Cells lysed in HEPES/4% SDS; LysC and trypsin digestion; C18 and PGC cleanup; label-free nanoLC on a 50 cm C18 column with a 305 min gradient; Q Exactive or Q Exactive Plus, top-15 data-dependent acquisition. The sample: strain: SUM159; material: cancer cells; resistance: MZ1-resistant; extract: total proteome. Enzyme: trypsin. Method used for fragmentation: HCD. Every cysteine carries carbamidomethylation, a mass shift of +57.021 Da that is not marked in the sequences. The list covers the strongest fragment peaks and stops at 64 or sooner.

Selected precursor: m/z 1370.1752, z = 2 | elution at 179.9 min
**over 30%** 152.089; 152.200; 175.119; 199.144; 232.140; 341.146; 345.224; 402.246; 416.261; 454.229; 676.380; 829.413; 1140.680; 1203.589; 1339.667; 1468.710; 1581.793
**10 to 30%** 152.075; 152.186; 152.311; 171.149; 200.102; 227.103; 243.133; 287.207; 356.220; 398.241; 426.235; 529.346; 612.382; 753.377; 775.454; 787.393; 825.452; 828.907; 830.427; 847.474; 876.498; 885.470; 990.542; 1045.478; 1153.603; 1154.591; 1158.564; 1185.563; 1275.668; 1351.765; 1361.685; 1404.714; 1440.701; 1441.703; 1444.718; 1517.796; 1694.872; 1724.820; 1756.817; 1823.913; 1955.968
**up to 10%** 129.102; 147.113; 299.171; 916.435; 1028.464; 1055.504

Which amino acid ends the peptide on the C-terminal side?
Arginine, written R.

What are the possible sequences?
VVAQSTNSEEIIEGEYNTVM[Oxidation]LAIGR
Conf.: secure, 99%

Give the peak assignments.
171.149 a2
175.119 y1
199.144 b2
200.102 internal-AQ
232.140 y2
243.133 internal-EI
299.171 internal-VAQ
345.224 y3
356.220 internal-EII
398.241 b4
416.261 y4
529.346 y5
612.382 y6-CH4SO
676.380 y6
775.454 y7
787.393 b8
876.498 y8
916.435 b9
990.542 y9
1045.478 b10
1153.603 y10
1158.564 b11
1275.668 y12-CH4SO
1339.667 y12
1404.714 y13-CH4SO
1468.710 y13
1517.796 y14-CH4SO
1581.793 y14
1694.872 y15
1823.913 y16

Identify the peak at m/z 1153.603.
m/z 1153.603 = y10; the last 10 residues (YNTVMLAIGR), charge 1+.